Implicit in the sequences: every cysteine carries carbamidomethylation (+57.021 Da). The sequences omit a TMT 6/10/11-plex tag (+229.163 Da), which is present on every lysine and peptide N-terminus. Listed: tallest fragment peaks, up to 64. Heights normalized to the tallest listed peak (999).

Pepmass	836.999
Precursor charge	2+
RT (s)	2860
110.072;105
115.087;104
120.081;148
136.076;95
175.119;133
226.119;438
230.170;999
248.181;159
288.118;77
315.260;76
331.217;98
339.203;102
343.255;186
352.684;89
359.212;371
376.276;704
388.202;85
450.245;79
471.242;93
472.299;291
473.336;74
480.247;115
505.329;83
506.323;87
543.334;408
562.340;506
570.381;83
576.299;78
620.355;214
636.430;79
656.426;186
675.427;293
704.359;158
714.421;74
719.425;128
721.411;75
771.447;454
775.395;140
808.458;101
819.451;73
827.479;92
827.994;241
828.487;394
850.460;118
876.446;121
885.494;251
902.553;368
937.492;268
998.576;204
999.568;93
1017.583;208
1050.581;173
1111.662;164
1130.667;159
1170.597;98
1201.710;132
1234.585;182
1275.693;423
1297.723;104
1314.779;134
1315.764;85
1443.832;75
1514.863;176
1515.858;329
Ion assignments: y1 (376.28) | y3 (562.34) | y4 (675.43) | y6 (902.55) | y7 (1017.58) | y8 (1130.67) | y9 (1201.71) | y10 (1314.78) | b1 (359.21) | b2 (472.30) | b3 (543.33) | b4 (656.43) | b5 (771.45) | b6 (885.49) | b7 (998.58) | b8 (1111.66) | b10 (1297.72) | y7-H2O (999.57) | a1 (331.22) | parent-H2O^2+ (827.99) | parent-NH3^2+ (828.49) | whole tag (230.17)
Sequence: ELAIDNIIGEK - high
Modifications: only the fixed ones
Molecular formula: C69[13C]8H131N15[15N]2O23
Calculated mass: 1671.9813 Da
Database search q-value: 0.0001
Measured neutral mass: 1671.983 Da
Order taken from the database: G9-E10
Probably mixed in: M(+15.99)QAQATTEGAPQLSMVGLFQR, 3+, precursor 837.10. Ions: y1 (175.12) | y3 (450.25) | b3 (576.30) | y5 (620.36) | b4 (704.36) | y6 (719.43) | y7 (850.46) | b6 (876.45) | y8 (937.49) | y9 (1050.58) | y11 (1275.69)

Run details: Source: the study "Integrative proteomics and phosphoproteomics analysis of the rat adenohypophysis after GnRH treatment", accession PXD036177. Species: Rattus norvegicus. The sample: material: adenohypophysis; multiplexed conditions: negative control and GnRH (gonadorelin) treated. The peptides come from proteins digested with trypsin. Instrument: Q Exactive HF, HCD.